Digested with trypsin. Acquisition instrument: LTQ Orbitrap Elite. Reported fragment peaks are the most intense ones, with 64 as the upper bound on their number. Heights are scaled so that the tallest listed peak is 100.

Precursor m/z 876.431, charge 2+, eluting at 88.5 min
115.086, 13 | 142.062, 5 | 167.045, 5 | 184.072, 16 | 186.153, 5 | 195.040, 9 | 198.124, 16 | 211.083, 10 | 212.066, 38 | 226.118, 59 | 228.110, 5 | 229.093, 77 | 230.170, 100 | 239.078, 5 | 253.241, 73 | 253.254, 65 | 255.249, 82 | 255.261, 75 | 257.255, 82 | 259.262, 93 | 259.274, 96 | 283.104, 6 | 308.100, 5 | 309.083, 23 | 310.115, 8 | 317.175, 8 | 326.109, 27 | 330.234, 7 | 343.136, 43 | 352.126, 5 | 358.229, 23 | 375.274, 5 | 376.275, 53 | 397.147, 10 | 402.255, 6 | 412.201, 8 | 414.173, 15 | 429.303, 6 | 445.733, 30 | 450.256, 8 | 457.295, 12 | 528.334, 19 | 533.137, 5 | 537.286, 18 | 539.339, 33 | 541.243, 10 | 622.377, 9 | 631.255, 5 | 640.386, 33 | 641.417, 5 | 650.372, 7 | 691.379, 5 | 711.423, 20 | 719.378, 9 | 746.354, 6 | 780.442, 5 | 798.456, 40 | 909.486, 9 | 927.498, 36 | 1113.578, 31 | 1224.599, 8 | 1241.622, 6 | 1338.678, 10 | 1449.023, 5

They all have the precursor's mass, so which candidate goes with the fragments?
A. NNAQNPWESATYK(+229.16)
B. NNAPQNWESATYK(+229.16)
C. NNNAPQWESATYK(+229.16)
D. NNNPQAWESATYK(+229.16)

Result: C, NNNAPQWESATYK(+229.16). For the b and y ions, the match counts are 8 for A, 8 for B, 11 for C and 9 for D.

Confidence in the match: 99%
What each peak is: {"b2-H2O": 211.083, "b2-NH3": 212.066, "b2": 229.093, "intact tag": 230.170, "b3-NH3": 326.109, "b3": 343.136, "y1": 376.275, "b4-NH3": 397.147, "internal PQW": 412.201, "b4": 414.173, "y2": 539.339, "internal PQWE": 541.243, "y3-H2O": 622.377, "y3": 640.386, "y4": 711.423, "y5-H2O": 780.442, "y5": 798.456, "y6-H2O": 909.486, "y6": 927.498, "y7": 1113.578, "y8-NH3": 1224.599, "y9": 1338.678}